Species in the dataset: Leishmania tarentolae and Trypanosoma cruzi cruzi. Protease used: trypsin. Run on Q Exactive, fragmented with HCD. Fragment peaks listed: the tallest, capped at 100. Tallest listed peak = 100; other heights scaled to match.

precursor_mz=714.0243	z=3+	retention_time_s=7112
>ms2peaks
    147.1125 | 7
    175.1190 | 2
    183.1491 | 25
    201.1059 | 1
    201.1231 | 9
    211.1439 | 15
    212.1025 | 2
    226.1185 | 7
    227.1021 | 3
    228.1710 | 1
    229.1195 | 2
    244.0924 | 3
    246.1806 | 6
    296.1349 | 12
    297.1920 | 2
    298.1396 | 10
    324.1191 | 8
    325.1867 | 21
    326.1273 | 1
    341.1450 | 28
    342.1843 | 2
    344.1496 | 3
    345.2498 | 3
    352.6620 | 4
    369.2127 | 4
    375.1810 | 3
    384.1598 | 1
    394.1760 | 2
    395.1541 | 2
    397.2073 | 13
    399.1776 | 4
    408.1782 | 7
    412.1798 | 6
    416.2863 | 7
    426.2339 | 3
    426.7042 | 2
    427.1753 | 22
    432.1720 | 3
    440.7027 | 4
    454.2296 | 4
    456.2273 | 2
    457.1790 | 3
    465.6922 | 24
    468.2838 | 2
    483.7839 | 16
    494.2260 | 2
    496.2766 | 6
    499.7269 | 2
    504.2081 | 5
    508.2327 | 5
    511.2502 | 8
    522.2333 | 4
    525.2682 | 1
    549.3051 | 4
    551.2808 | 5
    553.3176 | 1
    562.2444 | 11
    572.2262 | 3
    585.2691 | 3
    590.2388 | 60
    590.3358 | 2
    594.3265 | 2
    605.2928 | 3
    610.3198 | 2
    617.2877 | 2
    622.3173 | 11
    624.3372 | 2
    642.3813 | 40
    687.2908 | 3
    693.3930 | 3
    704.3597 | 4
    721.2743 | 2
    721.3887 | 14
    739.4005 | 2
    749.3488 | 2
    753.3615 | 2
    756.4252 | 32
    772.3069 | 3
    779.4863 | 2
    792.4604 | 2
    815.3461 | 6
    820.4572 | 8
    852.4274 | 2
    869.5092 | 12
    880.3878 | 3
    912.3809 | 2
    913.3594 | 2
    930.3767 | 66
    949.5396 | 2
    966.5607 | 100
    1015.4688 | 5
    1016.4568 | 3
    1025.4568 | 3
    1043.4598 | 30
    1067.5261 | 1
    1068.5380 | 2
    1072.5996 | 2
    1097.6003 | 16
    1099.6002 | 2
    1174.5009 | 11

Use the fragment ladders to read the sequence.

The precursor ion (m/z 714.0243, charge 3+) has a neutral mass of 2139.051 Da.

We read the y series from the C-terminus, starting from water plus a proton (19.018):
y1 147.1125: +128.0947 = K
y2 246.1806: +99.0681 = V
y3 345.2498: +99.0692 = V
y4 416.2863: +71.0365 = A
y6 642.3813: +226.0950 = tentatively E + P, order unknown
y7 756.4252: +114.0439 = N
y8 869.5092: +113.0840 = L/I
y9 966.5607: +97.0515 = P
y10 1097.6003: +131.0396 = M
From the last y ion to the intact peptide (MH+): 1042.46 = an unread stretch

b series, reading in from the N-terminus, initial value a proton (1.007):
b? 296.1349: +295.1276 = an unread stretch
b? 427.1753: +131.0404 = M
b? 590.2388: +163.0635 = Y
b? 687.2908: +97.0520 = P
b? 815.3461: +128.0553 = Q
b? 930.3767: +115.0306 = D
b? 1043.4598: +113.0831 = L/I
b? 1174.5009: +131.0411 = M

The steps fix [295.1276 Da]MYPQDLMPLN[226.0950 Da]AVVK, where a mass stands for residues that they leave open. Any L could be I.

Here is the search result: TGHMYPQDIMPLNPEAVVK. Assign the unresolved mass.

295.1276 Da is TGH, whose residues add up to 295.128.
226.0950 Da is PE, whose residues add up to 226.095.
Whole peptide: calculated 2139.049 Da, measured 2139.051.

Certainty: high
Interpreted peaks:
147.1125: y1
183.1491: internal-PL-CO
201.1231: internal-DI-CO
211.1439: internal-PL
212.1025: internal-NP
226.1185: internal-PQ
227.1021: internal-PE
228.1710: y2-H2O
229.1195: internal-DI
244.0924: internal-QD
246.1806: y2
296.1349: b3
298.1396: internal-PEA
325.1867: internal-PLN
326.1273: internal-GHM
341.1450: internal-PQD
342.1843: internal-IMP
344.1496: b6++
345.2498: y3
397.2073: internal-PEAV
399.1776: b7-H2O++
408.1782: b7++
412.1798: internal-NPEA
416.2863: y4
427.1753: b4
432.1720: internal-HMY
454.2296: internal-PQDI
456.2273: internal-MPLN
457.1790: b8-NH3++
465.6922: b8++
483.7839: y9++
496.2766: internal-PEAVV
504.2081: internal-YPQD
522.2333: b9++
549.3051: y10++
551.2808: internal-PLNPE
562.2444: a5
572.2262: b5-H2O
585.2691: internal-PQDIM
590.2388: b5
622.3173: internal-PLNPEA
642.3813: y6
687.2908: b6
739.4005: y7-NH3
756.4252: y7
815.3461: b7
869.5092: y8
930.3767: b8
949.5396: y9-NH3
966.5607: y9
1015.4688: a9
1025.4568: b9-H2O
1043.4598: b9
1097.6003: y10
1174.5009: b10